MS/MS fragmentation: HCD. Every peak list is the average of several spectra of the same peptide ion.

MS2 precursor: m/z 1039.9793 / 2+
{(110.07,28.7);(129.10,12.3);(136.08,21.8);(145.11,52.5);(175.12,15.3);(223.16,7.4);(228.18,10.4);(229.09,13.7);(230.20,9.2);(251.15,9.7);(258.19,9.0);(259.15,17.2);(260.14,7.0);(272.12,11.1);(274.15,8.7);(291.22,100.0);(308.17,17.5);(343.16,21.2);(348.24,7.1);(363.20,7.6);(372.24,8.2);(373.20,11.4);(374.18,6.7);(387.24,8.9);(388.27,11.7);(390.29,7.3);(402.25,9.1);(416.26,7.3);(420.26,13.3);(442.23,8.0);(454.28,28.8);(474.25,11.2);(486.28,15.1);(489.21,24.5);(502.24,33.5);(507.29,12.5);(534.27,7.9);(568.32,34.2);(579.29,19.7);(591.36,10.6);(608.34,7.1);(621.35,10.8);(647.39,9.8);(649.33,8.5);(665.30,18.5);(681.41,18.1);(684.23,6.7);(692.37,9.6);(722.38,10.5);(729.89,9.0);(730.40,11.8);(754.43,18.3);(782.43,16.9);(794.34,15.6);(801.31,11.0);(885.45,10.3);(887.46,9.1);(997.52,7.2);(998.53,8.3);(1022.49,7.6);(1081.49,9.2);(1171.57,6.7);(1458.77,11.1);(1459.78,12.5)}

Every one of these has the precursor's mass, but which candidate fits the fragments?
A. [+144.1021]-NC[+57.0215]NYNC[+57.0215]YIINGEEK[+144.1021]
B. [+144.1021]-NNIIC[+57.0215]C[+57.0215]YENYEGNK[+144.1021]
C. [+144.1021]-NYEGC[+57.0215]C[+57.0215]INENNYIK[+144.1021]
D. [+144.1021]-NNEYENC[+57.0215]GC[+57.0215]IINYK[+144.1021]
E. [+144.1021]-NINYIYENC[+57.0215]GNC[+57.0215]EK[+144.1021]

It's D: [+144.1021]-NNEYENC[+57.0215]GC[+57.0215]IINYK[+144.1021].

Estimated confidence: 0.99
Explained peaks:
y1 +K[+144.1021] 291.22
y2 +Y 454.28
y3 +N 568.32
y4 +I 681.41
y8 1171.57
b1 +[+144.1021]-N 259.15
b2 +N 373.20
b3 +E 502.24
b4 +Y 665.30
b5 +E 794.34
a3 474.25
immonium Y 136.08
intact tag 145.11